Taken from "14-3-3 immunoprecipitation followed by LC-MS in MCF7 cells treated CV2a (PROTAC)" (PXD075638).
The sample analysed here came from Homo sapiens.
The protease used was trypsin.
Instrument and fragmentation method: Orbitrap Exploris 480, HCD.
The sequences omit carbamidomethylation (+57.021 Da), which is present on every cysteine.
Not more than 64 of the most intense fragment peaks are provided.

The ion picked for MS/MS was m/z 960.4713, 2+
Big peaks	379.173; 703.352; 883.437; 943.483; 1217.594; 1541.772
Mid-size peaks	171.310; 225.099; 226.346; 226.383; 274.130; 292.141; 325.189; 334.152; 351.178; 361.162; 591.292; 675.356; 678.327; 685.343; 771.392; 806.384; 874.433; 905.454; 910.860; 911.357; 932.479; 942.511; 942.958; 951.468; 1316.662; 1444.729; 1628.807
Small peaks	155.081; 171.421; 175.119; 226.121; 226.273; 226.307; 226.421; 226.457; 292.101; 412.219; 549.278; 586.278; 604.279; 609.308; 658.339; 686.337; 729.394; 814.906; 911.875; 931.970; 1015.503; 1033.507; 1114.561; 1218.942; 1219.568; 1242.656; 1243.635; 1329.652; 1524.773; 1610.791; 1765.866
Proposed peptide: GPHSPQVPSQVQSPMTSR (confidence 0.99)
Modifications: none
Calculated mass: 1918.9319 Da
Precursor error: -2.0 ppm
Bond coverage: 13 of 17
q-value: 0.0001
From protein: Signal-induced proliferation-associated 1-like protein 1 (SIPA1L1, O43166)
Protein positions: 1075-1092
Species: Homo sapiens
Measured neutral mass: 1918.928 Da
Residues whose order the peaks leave open: P8-S9, P14-S17
Identified fragments:
155.081 → b2
175.119 → y1
225.099 → int(HS)
226.121 → int(PQ)
274.130 → b3-18
292.141 → b3
325.189 → int(PQV)
351.178 → a4
361.162 → b4-18
379.173 → b4
412.219 → int(SPQV)
549.278 → b11-17^2+
586.278 → b6-18
591.292 → y5
604.279 → b6
609.308 → y11^2+
675.356 → a7
678.327 → y6
685.343 → b7-18
703.352 → b7
771.392 → y14^2+
806.384 → y7
814.906 → y15^2+
874.433 → y16-18^2+
883.437 → y16^2+
905.454 → y8
931.970 → y17^2+
951.468 → p-18^2+
1015.503 → b10
1033.507 → y9
1114.561 → b11
1217.594 → y11
1316.662 → y12
1329.652 → b13
1444.729 → y13
1541.772 → y14
1610.791 → y15-18
1628.807 → y15
1765.866 → y16